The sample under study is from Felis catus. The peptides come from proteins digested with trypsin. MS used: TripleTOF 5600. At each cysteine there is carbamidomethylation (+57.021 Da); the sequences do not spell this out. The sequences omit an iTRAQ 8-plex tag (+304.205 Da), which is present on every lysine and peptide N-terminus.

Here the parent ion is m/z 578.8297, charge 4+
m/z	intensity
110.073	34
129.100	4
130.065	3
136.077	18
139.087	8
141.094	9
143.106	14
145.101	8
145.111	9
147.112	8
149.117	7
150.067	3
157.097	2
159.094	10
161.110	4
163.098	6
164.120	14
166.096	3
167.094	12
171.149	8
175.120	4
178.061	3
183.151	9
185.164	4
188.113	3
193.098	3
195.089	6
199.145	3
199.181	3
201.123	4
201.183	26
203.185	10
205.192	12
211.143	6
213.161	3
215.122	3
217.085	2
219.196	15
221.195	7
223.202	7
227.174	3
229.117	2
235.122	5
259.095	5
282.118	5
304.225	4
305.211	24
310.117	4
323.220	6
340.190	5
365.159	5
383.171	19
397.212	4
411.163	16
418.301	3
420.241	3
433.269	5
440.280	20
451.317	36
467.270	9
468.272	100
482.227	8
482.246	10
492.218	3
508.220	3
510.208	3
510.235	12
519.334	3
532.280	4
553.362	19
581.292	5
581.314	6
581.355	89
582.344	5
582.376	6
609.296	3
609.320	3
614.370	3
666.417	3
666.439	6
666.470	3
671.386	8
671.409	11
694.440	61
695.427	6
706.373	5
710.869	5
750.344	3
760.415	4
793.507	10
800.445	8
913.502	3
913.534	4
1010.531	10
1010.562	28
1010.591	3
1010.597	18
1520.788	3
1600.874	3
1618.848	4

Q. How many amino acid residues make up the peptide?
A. Number of residues: 15.

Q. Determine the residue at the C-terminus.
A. K (lysine).

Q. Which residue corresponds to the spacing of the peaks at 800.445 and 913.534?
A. The match is leucine or isoleucine (L/I): gap 113.089, residue mass 113.084.

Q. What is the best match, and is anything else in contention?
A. YLIVVTDGHPLEGYK (99%)

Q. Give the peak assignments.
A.
ion	m/z
y1	451.32
y2	614.37
y3	671.41
y4	800.45
y5	913.53
y6	1010.59
y10 2+	710.87
y11 2+	760.42
y12	1618.85
b1	468.27
b2	581.36
b3	694.44
b4	793.51
y12-H2O	1600.87
a1	440.28
a2	553.36
a3	666.44
int GH-CO	167.09
int GH	195.09
int LI-CO	199.18
int VT	201.12
int PL	211.14
int LI	227.17
int TDGH	411.16
imm H	110.07
imm Y	136.08
intact tag	305.21

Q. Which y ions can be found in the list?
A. y1, y2, y3, y4, y5, y6, y10, y11 and y12.